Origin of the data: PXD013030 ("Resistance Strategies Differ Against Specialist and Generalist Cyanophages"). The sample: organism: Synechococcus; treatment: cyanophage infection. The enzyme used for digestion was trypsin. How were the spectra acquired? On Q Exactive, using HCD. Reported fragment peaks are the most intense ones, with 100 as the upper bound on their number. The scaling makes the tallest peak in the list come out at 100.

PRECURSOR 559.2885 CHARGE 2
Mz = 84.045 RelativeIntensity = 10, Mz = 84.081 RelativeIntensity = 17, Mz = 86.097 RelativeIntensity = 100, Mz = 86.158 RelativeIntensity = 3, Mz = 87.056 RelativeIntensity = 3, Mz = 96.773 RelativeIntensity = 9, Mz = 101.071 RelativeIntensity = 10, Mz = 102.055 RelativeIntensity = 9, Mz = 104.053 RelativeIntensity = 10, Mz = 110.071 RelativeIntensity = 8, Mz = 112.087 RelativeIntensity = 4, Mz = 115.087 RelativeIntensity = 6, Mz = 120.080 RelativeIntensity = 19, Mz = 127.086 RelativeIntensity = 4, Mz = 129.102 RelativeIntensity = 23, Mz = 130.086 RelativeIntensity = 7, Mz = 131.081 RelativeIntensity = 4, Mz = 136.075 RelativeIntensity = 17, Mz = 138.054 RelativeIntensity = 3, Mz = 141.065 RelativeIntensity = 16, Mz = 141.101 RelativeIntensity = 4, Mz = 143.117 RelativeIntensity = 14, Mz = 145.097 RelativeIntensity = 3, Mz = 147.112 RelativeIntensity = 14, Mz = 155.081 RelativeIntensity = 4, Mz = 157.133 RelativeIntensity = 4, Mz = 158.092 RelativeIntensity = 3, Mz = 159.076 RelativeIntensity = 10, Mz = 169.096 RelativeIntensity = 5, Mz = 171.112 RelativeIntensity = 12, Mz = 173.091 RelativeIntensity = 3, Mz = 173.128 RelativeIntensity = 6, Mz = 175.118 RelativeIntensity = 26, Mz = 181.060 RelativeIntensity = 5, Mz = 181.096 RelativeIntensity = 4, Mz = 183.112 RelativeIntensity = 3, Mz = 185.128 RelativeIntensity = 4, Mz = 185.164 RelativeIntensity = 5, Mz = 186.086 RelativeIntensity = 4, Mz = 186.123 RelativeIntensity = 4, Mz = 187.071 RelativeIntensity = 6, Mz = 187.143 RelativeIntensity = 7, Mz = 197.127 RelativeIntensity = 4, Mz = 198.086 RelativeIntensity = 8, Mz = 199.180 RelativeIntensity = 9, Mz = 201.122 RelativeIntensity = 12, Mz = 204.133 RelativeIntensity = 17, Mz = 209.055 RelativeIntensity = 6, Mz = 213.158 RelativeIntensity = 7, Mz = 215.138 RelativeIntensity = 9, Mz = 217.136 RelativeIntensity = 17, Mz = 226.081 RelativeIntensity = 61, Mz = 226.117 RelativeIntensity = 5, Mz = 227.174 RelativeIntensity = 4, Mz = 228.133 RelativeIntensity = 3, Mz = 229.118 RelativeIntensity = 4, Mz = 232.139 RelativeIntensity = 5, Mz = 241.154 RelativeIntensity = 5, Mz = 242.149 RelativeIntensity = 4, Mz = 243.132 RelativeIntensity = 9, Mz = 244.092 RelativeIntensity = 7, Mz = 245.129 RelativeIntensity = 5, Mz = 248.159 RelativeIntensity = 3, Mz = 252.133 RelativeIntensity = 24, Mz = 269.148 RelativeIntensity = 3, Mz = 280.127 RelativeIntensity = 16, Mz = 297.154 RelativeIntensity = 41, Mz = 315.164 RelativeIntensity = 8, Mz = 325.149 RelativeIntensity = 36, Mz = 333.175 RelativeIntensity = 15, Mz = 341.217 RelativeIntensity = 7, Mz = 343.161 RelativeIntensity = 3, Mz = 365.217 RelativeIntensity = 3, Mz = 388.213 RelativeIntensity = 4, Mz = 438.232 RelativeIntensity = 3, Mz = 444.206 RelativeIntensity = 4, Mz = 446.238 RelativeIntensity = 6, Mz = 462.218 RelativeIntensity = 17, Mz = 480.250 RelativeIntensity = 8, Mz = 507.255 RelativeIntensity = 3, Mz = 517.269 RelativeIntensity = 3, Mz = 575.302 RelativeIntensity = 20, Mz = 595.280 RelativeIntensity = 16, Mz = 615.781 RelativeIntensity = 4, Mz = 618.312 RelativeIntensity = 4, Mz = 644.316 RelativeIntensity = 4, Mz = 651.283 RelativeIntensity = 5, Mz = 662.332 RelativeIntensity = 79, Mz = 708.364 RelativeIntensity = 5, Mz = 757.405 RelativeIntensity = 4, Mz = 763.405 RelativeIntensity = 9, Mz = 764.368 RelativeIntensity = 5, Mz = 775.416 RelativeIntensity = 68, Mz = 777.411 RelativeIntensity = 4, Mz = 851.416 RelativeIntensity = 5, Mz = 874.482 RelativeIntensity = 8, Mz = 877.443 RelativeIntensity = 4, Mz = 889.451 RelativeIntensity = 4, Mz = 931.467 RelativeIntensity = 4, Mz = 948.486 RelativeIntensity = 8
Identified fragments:
mz,ion
147.112,y1 +K
204.133,y2 +G
333.175,y3 +E
462.218,y4 +E
575.302,y5 +L
662.332,y6 +S
775.416,y7 +I
388.213,y7++
874.482,y8 +V
244.092,b2 +E(cam)G
343.161,b3 +V
129.102,y1-H2O
130.086,y1-NH3
186.123,y2-H2O
444.206,y4-H2O
644.316,y6-H2O
757.405,y7-H2O
226.081,b2-H2O
325.149,b3-H2O
438.232,b4-H2O
159.076,a1
315.164,a3
173.128,internal IS-CO
183.112,internal IS-H2O
185.164,internal VI-CO
187.071,internal EG
201.122,internal IS
213.158,internal VI
215.138,internal LE-CO
243.132,internal LE
84.045,imm E-H2O
84.081,imm K-NH3
86.097,imm L/I
102.055,imm E
Plausible peptides:
1. E(cam)GVISLEEGK | 0.60
2. (cam)-EGVISLEEGK | 0.25
3. other | 0.15
The doubt is over which residue is modified.